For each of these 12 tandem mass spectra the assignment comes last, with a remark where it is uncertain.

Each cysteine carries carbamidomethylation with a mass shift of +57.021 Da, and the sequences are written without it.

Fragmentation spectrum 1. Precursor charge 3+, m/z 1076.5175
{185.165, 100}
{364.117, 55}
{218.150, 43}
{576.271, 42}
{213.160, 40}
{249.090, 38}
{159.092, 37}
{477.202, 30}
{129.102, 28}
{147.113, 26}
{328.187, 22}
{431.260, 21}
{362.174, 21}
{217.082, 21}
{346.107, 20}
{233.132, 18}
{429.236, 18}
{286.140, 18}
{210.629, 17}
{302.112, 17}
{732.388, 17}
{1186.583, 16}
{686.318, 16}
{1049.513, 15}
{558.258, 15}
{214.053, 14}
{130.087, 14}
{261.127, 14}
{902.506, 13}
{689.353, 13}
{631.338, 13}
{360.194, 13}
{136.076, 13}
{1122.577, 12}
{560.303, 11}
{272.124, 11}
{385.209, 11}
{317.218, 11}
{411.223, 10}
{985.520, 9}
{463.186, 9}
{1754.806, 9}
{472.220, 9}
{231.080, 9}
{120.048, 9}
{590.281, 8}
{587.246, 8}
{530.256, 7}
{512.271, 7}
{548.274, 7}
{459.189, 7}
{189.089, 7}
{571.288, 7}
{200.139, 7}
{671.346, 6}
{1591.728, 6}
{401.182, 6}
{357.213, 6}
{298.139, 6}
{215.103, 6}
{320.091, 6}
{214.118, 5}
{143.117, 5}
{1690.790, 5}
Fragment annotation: 147.113 y1+ +K; 218.150 y2+ +A; 317.218 y3+ +V; 431.260 y4+ +N; 560.303 y5+ +E; 631.338 y6+ +A; 732.388 y7+ +T; 902.506 y9+ +GI; 1049.513 y10+ +M[Oxidation]; 1186.583 y11+ +H; 1591.728 y14+ +NQY; 1754.806 y15+ +Y; 213.160 b2+ +LV; 328.187 b3+ +D; 429.236 b4+ +T; 576.271 b5+ +M[Oxidation]; 689.353 b6+ +I; 129.102 y1-H2O+; 130.087 y1-NH3+; 200.139 y2-H2O+; 411.223 b4-H2O+; 512.271 b5-CH4SO+; 558.258 b5-H2O+; 671.346 b6-H2O+; 185.165 a2+; 548.274 a5+; 189.089 internal-DT-CO; 214.118 internal-NV; 215.103 internal-VD; 217.082 internal-DT; 231.080 internal-TM[Oxidation]-H2O; 233.132 internal-M[Oxidation]I-CO; 249.090 internal-TM[Oxidation]; 261.127 internal-M[Oxidation]I; 272.124 internal-VDG; 286.140 internal-DGL; 302.112 internal-WD; 346.107 internal-DTM[Oxidation]-H2O; 360.194 internal-M[Oxidation]IV; 362.174 internal-TM[Oxidation]I; 364.117 internal-DTM[Oxidation]; 385.209 internal-IVDG; 401.182 internal-WDV; 463.186 internal-VDTM[Oxidation]; 472.220 internal-DGLW; 477.202 internal-DTM[Oxidation]I; 136.076 Imm-Y; 159.092 Imm-W
Candidates, best first:
* LVDTM[Oxidation]IVDGLWDVYNQYHM[Oxidation]GITAENVAK - tentative, 50%
* LVDTM[Oxidation]LVDGLWDVYNQYHM[Oxidation]GITAENVAK - tentative, 50%
The I/L forms fit the peaks equally well.

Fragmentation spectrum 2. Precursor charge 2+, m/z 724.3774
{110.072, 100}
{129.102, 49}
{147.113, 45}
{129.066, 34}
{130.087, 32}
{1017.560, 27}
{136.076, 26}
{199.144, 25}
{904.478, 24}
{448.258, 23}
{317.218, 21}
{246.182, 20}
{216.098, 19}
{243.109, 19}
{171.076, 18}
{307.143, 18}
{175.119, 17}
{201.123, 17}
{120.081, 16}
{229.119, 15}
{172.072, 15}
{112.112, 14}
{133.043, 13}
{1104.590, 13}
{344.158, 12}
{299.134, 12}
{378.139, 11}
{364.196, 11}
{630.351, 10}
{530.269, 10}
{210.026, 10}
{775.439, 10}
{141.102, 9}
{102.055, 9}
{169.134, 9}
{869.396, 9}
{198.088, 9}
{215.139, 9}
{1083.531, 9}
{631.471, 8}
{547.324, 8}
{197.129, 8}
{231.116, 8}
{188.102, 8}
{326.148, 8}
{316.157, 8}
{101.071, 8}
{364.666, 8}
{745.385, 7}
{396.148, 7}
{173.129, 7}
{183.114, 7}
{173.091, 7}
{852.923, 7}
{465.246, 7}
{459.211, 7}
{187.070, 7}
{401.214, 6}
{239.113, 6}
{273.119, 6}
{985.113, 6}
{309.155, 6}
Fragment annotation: 147.113 y1+ +K; 246.182 y2+ +V; 317.218 y3+ +A; 448.258 y4+ +M; 547.324 y5+ +V; 775.439 y7+ +EV; 904.478 y8+ +E; 1017.560 y9+ +L; 1104.590 y10+ +S; 129.066 b2+ +AG; 243.109 b3+ +N; 344.158 b4+ +T; 129.102 y1-H2O+; 130.087 y1-NH3+; 326.148 b4-H2O+; 101.071 a2+; 273.119 internal-GNT; 459.211 internal-SLEE; 102.055 Imm-E
Candidates, best first:
* AGNTSLEEVVMAVK - firm, 99%
Share of listed intensity explained: 40% | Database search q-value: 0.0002 | Species: Cupriavidus necator

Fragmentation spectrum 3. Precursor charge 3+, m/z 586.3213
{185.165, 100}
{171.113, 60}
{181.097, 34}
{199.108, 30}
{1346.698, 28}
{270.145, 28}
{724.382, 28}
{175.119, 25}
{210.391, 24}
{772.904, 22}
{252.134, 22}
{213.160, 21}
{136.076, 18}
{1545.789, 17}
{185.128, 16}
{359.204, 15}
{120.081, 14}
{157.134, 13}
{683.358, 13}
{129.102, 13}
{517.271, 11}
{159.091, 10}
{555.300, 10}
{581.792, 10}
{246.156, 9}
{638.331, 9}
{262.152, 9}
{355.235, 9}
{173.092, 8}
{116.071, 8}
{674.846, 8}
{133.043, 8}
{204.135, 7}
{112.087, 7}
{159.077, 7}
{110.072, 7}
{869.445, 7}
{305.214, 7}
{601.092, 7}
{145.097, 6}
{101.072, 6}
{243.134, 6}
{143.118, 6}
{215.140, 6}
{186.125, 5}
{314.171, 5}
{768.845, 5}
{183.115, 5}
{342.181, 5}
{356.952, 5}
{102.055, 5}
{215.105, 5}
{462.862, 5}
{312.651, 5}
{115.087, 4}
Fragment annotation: 175.119 y1+ +R; 262.152 y2+ +S; 359.204 y3+ +P; 517.271 y8++; 581.792 y9++ +E; 638.331 y10++ +L; 1346.698 y11+ +A; 724.382 y12++ +T; 772.904 y13++ +P; 213.160 b2+ +LV; 342.181 y3-NH3+; 555.300 y5-NH3+; 683.358 y6-NH3+; 869.445 y7-NH3+; 185.165 a2+; 145.097 internal-TA-CO; 157.134 internal-AL-CO; 171.113 internal-PT-CO; 173.092 internal-TA; 181.097 internal-PT-H2O; 185.128 internal-AL; 199.108 internal-PT; 215.140 internal-LE-CO; 243.134 internal-LE; 252.134 internal-PTA-H2O; 270.145 internal-PTA; 314.171 internal-ALE; 101.072 Imm-Q; 102.055 Imm-E; 112.087 Imm-R-NH3; 120.081 Imm-F; 159.091 Imm-W
Candidates, best first:
* LVPTALEFWQGRPSR - firm, 99%
Share of listed intensity explained: 75% | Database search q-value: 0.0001 | Species: Cupriavidus necator

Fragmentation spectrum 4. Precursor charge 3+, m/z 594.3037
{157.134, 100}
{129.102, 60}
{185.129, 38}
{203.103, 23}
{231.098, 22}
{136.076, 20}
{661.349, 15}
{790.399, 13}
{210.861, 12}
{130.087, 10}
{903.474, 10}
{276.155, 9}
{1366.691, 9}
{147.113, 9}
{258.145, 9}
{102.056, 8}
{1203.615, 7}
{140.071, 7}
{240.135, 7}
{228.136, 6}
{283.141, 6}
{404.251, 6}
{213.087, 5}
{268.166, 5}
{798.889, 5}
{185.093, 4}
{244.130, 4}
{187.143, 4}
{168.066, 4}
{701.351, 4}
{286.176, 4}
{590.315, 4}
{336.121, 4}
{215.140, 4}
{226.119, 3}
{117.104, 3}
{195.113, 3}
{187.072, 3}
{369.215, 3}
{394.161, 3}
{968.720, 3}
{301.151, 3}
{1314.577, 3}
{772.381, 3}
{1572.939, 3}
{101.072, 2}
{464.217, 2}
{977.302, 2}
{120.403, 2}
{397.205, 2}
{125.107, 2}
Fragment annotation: 147.113 y1+ +K; 276.155 y2+ +E; 404.251 y3+ +K; 590.315 y5+ +GE; 661.349 y6+ +A; 790.399 y7+ +E; 903.474 y8+ +L; 1203.615 y11+ +GDK; 1366.691 y12+ +Y; 798.889 y14++ +TE; 185.129 b2+ +AL; 286.176 b3+ +T; 129.102 y1-H2O+; 130.087 y1-NH3+; 258.145 y2-H2O+; 772.381 y7-H2O+; 268.166 b3-H2O+; 397.205 b4-H2O+; 157.134 a2+; 187.072 internal-GE; 187.143 internal-LT-CO; 203.103 internal-TE-CO; 213.087 internal-TE-H2O; 215.140 internal-LT; 231.098 internal-TE; 244.130 internal-DK; 301.151 internal-GDK; 336.121 internal-YGD; 394.161 internal-TEY; 464.217 internal-YGDK; 102.056 Imm-E; 136.076 Imm-Y
Candidates, best first:
* ALTEYGDKLEAGEKEK - firm, 99%
Share of listed intensity explained: 84% | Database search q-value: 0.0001 | Species: Cupriavidus necator

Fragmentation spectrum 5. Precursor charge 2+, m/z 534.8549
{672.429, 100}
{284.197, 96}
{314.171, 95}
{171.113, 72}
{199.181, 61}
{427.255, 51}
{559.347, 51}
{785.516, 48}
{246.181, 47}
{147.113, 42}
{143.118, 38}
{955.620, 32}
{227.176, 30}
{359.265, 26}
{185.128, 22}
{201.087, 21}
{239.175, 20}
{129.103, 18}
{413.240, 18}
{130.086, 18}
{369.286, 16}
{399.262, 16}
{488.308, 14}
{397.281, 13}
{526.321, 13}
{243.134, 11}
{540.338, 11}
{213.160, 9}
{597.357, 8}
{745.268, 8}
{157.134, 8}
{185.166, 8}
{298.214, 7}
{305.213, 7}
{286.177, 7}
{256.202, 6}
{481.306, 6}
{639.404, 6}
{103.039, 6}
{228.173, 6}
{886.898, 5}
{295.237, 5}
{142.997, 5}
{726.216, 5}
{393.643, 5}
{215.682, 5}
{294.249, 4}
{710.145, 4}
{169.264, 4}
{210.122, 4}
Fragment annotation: 147.113 y1+ +K; 246.181 y2+ +V; 359.265 y3+ +I; 488.308 y4+ +E; 559.347 y5+ +A; 672.429 y6+ +L; 785.516 y7+ +I; 955.620 y9+ +GL; 171.113 b2+ +LG; 284.197 b3+ +L; 397.281 b4+ +I; 129.103 y1-H2O+; 130.086 y1-NH3+; 228.173 y2-H2O+; 143.118 a2+; 256.202 a3+; 369.286 a4+; 157.134 internal-LA-CO; 185.128 internal-LA; 185.166 internal-IV-CO; 199.181 internal-LI-CO; 201.087 internal-AE; 213.160 internal-IV; 227.176 internal-LI; 243.134 internal-EI; 298.214 internal-ILA; 314.171 internal-LAE; 413.240 internal-AEIV; 427.255 internal-ILAE
Candidates, best first:
* LGLILAEIVK - firm, 99%
Share of listed intensity explained: 87% | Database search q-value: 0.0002 | Species: Cupriavidus necator

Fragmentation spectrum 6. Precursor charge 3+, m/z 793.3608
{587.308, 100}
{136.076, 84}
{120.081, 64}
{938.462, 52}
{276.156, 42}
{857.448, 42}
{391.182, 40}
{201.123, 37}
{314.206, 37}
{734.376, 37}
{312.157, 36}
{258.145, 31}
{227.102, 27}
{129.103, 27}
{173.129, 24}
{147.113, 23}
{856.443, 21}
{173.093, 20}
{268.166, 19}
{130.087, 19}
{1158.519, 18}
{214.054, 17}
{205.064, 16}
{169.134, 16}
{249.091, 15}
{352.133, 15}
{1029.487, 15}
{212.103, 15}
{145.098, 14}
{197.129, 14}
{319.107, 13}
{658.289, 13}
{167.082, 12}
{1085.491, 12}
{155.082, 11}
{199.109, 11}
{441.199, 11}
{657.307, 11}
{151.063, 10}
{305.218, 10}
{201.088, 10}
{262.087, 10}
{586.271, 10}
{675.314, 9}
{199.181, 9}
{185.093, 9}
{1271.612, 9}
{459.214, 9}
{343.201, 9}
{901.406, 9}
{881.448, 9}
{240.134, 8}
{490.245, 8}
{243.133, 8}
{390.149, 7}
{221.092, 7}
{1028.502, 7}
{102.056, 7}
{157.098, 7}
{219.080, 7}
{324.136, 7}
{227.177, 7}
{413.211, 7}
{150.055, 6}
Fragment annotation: 147.113 y1+ +K; 276.156 y2+ +E; 391.182 y3+ +D; 490.245 y4+ +V; 587.308 y5+ +P; 734.376 y6+ +F; 881.448 y7+ +F; 938.462 y8+ +G; 1085.491 y9+ +M[Oxidation]; 173.093 b2+ +AT; 343.201 b4+ +IG; 675.314 b7+ +NM[Oxidation]A; 901.406 b9+ +PE; 129.103 y1-H2O+; 130.087 y1-NH3+; 258.145 y2-H2O+; 155.082 b2-H2O+; 268.166 b3-H2O+; 586.271 b6-H2O+; 657.307 b7-H2O+; 658.289 b7-NH3+; 145.098 a2+; 169.134 internal-PV-CO; 197.129 internal-PV; 199.109 internal-PE-CO; 205.064 internal-M[Oxidation]G; 219.080 internal-M[Oxidation]A; 221.092 internal-YG; 227.102 internal-PE; 249.091 internal-TM[Oxidation]; 262.087 internal-NM[Oxidation]; 312.157 internal-PVD; 319.107 internal-GNM[Oxidation]; 352.133 internal-M[Oxidation]GF; 441.199 internal-PVDE; 102.056 Imm-E; 120.081 Imm-F; 136.076 Imm-Y
Candidates, best first:
* ATIGNM[Oxidation]APEYGATM[Oxidation]GFFPVDEK - firm, 99%
Share of listed intensity explained: 70% | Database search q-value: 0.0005 | Species: Cupriavidus necator

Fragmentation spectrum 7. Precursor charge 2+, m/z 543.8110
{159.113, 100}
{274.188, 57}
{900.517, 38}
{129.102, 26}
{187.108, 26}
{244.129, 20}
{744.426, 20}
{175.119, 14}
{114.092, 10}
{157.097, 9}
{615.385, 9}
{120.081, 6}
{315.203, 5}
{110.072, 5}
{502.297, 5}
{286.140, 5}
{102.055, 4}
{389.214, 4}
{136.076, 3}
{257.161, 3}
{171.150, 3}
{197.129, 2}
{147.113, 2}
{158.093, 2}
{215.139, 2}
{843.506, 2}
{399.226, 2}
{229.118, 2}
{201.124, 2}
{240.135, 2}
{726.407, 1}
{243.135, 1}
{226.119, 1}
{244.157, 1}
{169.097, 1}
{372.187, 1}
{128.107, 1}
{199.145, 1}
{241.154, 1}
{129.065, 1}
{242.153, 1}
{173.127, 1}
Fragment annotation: 175.119 y1+ +R; 274.188 y2+ +V; 389.214 y3+ +D; 502.297 y4+ +L; 615.385 y5+ +I; 744.426 y6+ +E; 900.517 y8+ +GV; 187.108 b2+ +SV; 244.129 b3+ +G; 158.093 y1-NH3+; 257.161 y2-NH3+; 372.187 y3-NH3+; 169.097 b2-H2O+; 226.119 b3-H2O+; 159.113 a2+; 129.102 internal-VG-CO; 157.097 internal-VG; 201.124 internal-VE-CO; 215.139 internal-EI-CO; 229.118 internal-VE; 243.135 internal-EI; 286.140 internal-GVE; 399.226 internal-GVEI; 102.055 Imm-E
Candidates, best first:
* SVGVEILDVR - firm, 99%
Share of listed intensity explained: 87% | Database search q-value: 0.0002 | Species: Cupriavidus necator

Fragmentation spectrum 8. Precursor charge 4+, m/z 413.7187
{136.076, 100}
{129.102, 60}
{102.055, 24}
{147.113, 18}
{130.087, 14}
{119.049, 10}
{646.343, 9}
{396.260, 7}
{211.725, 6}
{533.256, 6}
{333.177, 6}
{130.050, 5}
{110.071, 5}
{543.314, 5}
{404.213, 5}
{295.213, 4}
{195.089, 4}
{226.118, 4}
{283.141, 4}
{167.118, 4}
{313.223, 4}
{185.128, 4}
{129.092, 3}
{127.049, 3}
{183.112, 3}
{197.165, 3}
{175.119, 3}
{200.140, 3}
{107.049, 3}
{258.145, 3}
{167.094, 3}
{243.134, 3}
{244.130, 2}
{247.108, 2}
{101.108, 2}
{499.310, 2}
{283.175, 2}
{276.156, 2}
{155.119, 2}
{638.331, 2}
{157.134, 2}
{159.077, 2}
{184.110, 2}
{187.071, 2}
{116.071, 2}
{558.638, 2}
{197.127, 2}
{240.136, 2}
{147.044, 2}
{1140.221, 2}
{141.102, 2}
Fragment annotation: 147.113 y1+ +K; 276.156 y2+ +E; 333.177 y3+ +G; 167.094 y3++; 404.213 y4+ +A; 533.256 y5+ +E; 646.343 y6+ +L; 200.140 b2+ +KA; 313.223 b3+ +L; 543.314 b5+ +TE; 129.102 y1-H2O+; 130.087 y1-NH3+; 258.145 y2-H2O+; 183.112 b2-NH3+; 295.213 b3-H2O+; 396.260 b4-H2O+; 101.108 a1+; 157.134 internal-AL-CO; 159.077 internal-GE-CO; 185.128 internal-AL; 187.071 internal-GE; 243.134 internal-LE; 244.130 internal-DK; 102.055 Imm-E; 136.076 Imm-Y
Candidates, best first:
* KALTEYGDKLEAGEK - firm, 99%
Share of listed intensity explained: 78% | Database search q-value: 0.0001 | Species: Cupriavidus necator

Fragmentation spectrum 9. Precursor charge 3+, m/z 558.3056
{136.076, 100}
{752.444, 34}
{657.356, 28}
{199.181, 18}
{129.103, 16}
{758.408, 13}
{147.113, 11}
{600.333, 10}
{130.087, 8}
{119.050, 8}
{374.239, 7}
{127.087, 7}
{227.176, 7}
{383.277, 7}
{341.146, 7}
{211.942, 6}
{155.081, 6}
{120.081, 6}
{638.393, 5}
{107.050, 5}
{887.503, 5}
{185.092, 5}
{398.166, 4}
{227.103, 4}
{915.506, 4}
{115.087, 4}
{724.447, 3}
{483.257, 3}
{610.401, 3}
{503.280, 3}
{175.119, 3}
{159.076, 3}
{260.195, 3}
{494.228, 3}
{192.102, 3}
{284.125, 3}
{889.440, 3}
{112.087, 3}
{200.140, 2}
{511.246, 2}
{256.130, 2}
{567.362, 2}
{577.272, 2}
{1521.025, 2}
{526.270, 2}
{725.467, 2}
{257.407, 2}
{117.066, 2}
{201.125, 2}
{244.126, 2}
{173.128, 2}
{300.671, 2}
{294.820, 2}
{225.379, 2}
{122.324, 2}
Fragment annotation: 147.113 y1+ +K; 260.195 y2+ +L; 374.239 y3+ +N; 503.280 y4+ +E; 600.333 y5+ +P; 300.671 y5++; 657.356 y6+ +G; 758.408 y7+ +T; 227.176 b2+ +II; 383.277 b3+ +R; 567.362 b5+ +PS; 638.393 b6+ +A; 752.444 b7+ +N; 915.506 b8+ +Y; 129.103 y1-H2O+; 130.087 y1-NH3+; 199.181 a2+; 610.401 a6+; 724.447 a7+; 127.087 internal-GP-CO; 155.081 internal-GP; 159.076 internal-SA; 185.092 internal-PS; 227.103 internal-PE; 256.130 internal-PSA; 284.125 internal-GPE; 341.146 internal-PEN; 398.166 internal-GPEN; 112.087 Imm-R-NH3; 136.076 Imm-Y
Candidates, best first:
* IIRPSANYTGPENLK - firm, 99%
Share of listed intensity explained: 81% | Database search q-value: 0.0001

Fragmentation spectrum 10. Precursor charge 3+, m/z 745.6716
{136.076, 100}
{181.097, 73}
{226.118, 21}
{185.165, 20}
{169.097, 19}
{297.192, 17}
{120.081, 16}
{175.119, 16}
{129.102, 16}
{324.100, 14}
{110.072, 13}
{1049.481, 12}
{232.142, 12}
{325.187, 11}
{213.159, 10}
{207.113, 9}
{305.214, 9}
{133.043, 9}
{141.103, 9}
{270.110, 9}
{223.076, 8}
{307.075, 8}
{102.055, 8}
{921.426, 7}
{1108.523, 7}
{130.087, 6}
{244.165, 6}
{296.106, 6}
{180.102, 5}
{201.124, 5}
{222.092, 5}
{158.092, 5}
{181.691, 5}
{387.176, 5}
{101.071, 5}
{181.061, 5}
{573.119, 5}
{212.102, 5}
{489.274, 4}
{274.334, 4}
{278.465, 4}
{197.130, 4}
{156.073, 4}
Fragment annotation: 175.119 y1+ +R; 489.274 y4+ +GKE; 921.426 y8+; 1049.481 y9+ +Q; 324.100 b2+ +YC; 158.092 y1-NH3+; 296.106 a2+; 226.118 internal-PAG; 325.187 internal-PAGV; 101.071 Imm-Q; 102.055 Imm-E; 120.081 Imm-F; 133.043 Imm-C(cam); 136.076 Imm-Y
Candidates, best first:
* YCPAGVYEFVQDETSGKER - good, 90%
Share of listed intensity explained: 44% | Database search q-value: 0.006 | Species: Cupriavidus necator

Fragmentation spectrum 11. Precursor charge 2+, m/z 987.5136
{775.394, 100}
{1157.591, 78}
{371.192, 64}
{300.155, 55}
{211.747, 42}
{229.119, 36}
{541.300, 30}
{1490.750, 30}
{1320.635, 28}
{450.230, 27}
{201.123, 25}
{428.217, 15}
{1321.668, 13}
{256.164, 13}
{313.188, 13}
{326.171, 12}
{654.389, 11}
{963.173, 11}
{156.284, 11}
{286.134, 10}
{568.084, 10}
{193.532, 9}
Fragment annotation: 450.230 y4+; 775.394 y7+ +PLD; 1157.591 y11+; 1320.635 y12+ +Y; 1490.750 y14+ +GI; 229.119 b2+ +DI; 300.155 b3+ +A; 371.192 b4+ +A; 541.300 b6+ +LG; 654.389 b7+ +I; 201.123 a2+; 256.164 internal-IAA; 313.188 internal-AALG; 326.171 internal-DPL
Candidates, best first:
* DIAALGIYPAVDPLDSTSR - firm, 99%
Share of listed intensity explained: 81% | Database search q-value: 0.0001 | Species: Cupriavidus necator

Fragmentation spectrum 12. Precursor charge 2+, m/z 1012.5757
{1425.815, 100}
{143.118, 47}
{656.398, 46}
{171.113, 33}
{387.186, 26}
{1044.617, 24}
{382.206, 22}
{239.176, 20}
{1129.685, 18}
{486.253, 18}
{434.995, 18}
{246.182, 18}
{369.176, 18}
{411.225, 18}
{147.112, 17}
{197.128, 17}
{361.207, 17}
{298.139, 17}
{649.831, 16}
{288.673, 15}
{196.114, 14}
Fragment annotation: 147.112 y1+ +K; 246.182 y2+ +V; 361.207 y3+ +D; 656.398 y6+ +PVV; 1044.617 y10+; 1425.815 y14+; 171.113 b2+ +GI; 486.253 b5+ +VDT; 143.118 a2+; 197.128 internal-PV; 382.206 internal-LPNG; 411.225 internal-PVVD
Candidates, best first:
* GIVDTLPNGILAGFPVVDVK - good, 90%
Share of listed intensity explained: 70% | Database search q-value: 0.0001 | Species: Cupriavidus necator

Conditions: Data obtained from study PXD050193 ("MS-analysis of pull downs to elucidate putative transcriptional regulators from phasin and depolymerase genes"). The sample derives from Cupriavidus necator H16. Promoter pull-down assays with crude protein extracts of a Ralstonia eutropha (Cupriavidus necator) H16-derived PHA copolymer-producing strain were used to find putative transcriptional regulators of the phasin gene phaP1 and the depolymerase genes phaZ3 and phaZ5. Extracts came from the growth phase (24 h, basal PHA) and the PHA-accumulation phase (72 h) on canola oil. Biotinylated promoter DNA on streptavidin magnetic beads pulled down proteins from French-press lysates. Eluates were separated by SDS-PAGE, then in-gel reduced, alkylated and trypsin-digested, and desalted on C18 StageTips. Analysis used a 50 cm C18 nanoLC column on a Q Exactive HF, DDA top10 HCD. Peptides were produced with trypsin as the protease. Instrument: Q Exactive HF. Where isotope peaks gave a fragment's charge, it was converted to its singly charged m/z.